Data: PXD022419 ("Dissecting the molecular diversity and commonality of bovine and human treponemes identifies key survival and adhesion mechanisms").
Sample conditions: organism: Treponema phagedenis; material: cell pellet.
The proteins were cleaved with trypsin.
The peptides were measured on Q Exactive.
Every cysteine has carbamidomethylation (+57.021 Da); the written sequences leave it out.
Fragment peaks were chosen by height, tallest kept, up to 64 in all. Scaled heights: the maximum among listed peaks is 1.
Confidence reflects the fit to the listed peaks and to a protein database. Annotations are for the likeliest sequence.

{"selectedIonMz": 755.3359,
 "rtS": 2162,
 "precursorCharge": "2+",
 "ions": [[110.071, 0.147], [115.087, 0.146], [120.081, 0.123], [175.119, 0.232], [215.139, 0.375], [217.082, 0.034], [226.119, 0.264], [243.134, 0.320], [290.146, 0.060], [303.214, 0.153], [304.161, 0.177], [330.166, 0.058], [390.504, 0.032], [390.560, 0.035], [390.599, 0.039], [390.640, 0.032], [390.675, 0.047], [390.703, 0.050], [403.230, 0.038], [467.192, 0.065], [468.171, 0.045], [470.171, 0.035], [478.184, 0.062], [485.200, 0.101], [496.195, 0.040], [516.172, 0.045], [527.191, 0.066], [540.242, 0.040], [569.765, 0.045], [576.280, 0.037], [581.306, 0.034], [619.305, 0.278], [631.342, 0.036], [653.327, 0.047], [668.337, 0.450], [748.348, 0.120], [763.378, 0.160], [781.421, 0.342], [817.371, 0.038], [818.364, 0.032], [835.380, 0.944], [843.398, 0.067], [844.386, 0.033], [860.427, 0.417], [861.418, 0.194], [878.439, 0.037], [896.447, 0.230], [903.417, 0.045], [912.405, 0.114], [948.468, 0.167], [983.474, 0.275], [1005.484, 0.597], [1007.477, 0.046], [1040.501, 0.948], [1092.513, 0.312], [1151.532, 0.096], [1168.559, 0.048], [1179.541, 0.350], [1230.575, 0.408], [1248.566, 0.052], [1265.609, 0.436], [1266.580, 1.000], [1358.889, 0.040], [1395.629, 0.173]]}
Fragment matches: nothing assigned
Ranking: no confident match
Measured neutral mass: 1508.657 Da